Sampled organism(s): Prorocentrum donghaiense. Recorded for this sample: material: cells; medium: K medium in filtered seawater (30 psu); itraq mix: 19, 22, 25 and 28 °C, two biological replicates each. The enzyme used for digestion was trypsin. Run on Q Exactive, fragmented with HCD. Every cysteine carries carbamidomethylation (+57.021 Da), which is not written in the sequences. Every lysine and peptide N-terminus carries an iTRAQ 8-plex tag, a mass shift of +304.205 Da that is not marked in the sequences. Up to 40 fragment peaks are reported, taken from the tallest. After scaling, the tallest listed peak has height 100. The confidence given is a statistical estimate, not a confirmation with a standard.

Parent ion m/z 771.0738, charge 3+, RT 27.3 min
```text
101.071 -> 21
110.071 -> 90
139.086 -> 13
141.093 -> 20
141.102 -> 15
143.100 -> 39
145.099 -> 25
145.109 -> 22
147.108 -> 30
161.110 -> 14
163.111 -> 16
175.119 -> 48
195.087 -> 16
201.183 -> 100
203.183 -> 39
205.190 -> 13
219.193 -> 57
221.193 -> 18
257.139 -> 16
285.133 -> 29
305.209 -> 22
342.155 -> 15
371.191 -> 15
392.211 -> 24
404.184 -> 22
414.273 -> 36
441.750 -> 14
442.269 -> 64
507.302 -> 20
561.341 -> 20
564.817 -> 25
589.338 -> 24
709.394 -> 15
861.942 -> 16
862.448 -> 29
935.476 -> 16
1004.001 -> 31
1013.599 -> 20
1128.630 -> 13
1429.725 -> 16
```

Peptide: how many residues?
Residue count: 14.

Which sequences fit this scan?
HFHGVWDDKGTFTR (very high)

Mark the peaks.
- 175.119: y1+
- 1013.599: y6+
- 507.302: y6++
- 1128.630: y7+
- 564.817: y7++
- 1429.725: y9+
- 861.942: y12++
- 935.476: y13++
- 442.269: b1+
- 589.338: b2+
- 392.211: b4++
- 441.750: b5++
- 414.273: a1+
- 561.341: a2+
- 195.087: int. HG
- 257.139: int. FH-CO
- 285.133: int. FH
- 342.155: int. FHG
- 110.071: immonium H
- 305.209: cleaved tag
- 862.448: y12++ isotope